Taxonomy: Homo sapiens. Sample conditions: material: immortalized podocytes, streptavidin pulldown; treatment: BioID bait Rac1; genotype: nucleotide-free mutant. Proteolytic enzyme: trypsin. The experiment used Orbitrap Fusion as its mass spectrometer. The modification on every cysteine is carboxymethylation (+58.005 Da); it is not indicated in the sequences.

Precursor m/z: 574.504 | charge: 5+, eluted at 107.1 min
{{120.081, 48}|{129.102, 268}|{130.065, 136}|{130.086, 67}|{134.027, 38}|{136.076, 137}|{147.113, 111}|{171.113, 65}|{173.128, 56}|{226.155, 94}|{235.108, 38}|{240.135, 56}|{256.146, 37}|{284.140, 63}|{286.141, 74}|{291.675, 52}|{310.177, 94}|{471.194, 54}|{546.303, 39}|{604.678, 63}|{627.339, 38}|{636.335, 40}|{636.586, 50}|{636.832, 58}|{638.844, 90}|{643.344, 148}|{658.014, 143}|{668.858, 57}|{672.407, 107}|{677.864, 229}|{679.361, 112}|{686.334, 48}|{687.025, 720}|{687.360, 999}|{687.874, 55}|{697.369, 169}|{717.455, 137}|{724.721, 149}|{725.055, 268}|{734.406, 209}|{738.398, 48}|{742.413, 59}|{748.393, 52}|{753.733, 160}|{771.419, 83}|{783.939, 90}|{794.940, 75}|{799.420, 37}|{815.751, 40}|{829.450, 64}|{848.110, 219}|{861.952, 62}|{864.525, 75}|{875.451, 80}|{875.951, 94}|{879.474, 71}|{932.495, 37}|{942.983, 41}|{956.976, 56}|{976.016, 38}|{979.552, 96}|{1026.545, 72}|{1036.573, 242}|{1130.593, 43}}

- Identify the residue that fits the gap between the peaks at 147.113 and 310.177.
  They sit 163.064 apart, and that matches tyrosine (Y) (residue mass 163.063).

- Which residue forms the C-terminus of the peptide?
  Lysine (K).

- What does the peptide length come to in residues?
  The peptide has 25 residues.

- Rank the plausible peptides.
  TPKPWSLSCLRPAPPLRPSAALCYK [99%]

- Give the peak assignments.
  - y1-H2O+, 129.102
- y1-NH3+, 130.086
- immonium Y, 136.076
- y1+, 147.113
- a2+, 171.113
- PK internal, 226.155
- PW-CO internal, 256.146
- PW internal, 284.140
- y2+, 310.177
- y3+, 471.194
- y11++, 638.844
- y17+++, 658.014
- b6-H2O+, 679.361
- y18+++, 687.025
- y12++, 687.360
- b6+, 697.369
- y19+++, 724.721
- y19+++ isotope, 725.055
- b13++, 748.393
- y20+++, 753.733
- y14++, 771.419
- y21+++, 815.751
- y22+++, 848.110
- b8-H2O+, 879.474

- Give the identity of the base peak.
  m/z 687.360 represents y12++, namely the last 12 residues (PPLRPSAALCYK), charge 2+.